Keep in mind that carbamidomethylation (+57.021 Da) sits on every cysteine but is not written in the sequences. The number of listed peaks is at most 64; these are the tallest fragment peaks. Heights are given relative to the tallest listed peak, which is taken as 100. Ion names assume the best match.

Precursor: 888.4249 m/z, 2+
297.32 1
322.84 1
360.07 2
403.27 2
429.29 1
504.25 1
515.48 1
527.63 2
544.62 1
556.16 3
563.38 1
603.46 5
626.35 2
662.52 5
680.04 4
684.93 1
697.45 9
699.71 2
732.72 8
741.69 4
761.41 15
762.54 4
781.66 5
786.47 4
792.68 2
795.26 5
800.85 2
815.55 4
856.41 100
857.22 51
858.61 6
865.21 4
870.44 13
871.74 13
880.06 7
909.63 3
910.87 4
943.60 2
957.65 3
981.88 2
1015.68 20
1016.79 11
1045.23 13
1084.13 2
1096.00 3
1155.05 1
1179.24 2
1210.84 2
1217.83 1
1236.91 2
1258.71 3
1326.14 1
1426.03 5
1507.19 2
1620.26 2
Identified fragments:
761.41 → y5
603.46 → b5
732.72 → b6 +E
1015.68 → b9 +APD
858.61 → y6-H2O
786.47 → b7-NH3
762.54 → y5 isotope
1016.79 → b9 isotope
Top candidate: GLRFEEAPDYM[Oxidation]YLR
Conf.: 0.60
Observed mass: 1774.835 Da

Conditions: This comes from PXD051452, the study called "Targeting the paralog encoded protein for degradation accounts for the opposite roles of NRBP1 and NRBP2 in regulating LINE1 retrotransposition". Taxonomy: Homo sapiens. Conditions of this sample: strain: MCF-7; material: cells; extract: immunoprecipitate, in-gel trypsin digest. Digested with trypsin. The fragment scans are low resolution (about ±0.5 m/z).